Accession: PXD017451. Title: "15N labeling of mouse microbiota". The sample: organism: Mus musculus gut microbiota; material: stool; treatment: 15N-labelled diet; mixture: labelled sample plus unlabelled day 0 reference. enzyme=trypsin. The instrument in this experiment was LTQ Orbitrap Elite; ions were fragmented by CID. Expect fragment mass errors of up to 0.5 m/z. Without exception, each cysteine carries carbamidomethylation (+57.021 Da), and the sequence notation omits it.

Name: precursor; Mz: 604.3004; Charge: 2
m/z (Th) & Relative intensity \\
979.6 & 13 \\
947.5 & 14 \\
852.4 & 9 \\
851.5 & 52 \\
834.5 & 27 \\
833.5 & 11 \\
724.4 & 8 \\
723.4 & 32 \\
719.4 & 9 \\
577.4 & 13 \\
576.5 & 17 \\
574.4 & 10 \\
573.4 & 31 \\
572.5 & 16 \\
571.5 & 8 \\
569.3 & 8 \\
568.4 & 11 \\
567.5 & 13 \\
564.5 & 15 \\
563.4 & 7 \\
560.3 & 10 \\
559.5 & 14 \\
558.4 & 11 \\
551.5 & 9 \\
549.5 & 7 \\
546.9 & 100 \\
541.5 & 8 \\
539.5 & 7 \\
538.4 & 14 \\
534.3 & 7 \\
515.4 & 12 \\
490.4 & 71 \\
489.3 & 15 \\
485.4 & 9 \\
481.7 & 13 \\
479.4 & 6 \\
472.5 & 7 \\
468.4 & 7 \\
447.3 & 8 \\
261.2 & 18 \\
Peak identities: 261.2 [y3 +GGK], 447.3 [y5 +AD], 723.4 [y7 +EF], 851.5 [y8 +Q], 979.6 [y9 +K], 490.4 [y9++], 546.9 [y10++ +I], 485.4 [b4], 947.5 [b8], 833.5 [y8-H2O], 834.5 [y8-NH3], 468.4 [b4-NH3], 724.4 [y7 iso1], 852.4 [y8 iso1]
Best hit: DIKQEFADGGK - 99%
Modifications: none
Chemical formula: C52H82N14O19
Calculated mass: 1206.5881 Da
Share of listed intensity explained: 56%
Bond coverage: 6 of 10
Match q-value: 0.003
Cleavage: one end was not made by the enzyme